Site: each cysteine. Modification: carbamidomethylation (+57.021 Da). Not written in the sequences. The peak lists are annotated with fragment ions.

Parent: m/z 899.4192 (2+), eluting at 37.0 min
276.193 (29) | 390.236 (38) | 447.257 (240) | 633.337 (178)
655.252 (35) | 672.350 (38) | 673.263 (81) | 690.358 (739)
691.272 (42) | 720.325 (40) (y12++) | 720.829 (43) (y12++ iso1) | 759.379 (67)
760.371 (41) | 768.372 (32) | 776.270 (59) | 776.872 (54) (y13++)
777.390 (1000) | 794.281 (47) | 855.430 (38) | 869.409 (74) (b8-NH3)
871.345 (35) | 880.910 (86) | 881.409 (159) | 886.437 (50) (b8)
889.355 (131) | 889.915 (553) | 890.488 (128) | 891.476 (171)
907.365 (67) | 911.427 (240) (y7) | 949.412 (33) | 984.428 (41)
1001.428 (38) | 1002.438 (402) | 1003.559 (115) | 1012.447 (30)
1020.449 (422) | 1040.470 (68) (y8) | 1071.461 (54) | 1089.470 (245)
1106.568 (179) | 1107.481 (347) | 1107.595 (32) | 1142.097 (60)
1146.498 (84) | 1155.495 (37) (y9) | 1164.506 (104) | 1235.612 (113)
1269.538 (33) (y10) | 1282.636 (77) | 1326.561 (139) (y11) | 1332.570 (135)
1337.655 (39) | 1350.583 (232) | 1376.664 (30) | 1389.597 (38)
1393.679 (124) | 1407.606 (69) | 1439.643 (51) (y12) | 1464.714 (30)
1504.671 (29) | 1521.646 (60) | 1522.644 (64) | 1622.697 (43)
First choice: LMILGNDEPYNNEFK via the M+1 peak
ID confidence: weak
Next best: nothing close

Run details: The sample was sourced from Staphylococcus aureus. Live cells labelled with biotinylated probes (2 µM) or DMSO, lysed in RIPA, streptavidin enrichment, on-bead trypsin digestion, C18 cleanup; nanoLC C18 60 min gradient, Orbitrap Exploris 480 DDA Top20; Proteome Discoverer 2.5. Conditions of this sample: strain: USA300 JE2; material: cells; medium: tryptic soy agar with 100 mM MgCl2; time: 24 h growth; extract: streptavidin enrichment of probe-labelled proteins. Proteins were digested with trypsin. Fragmentation used: CID.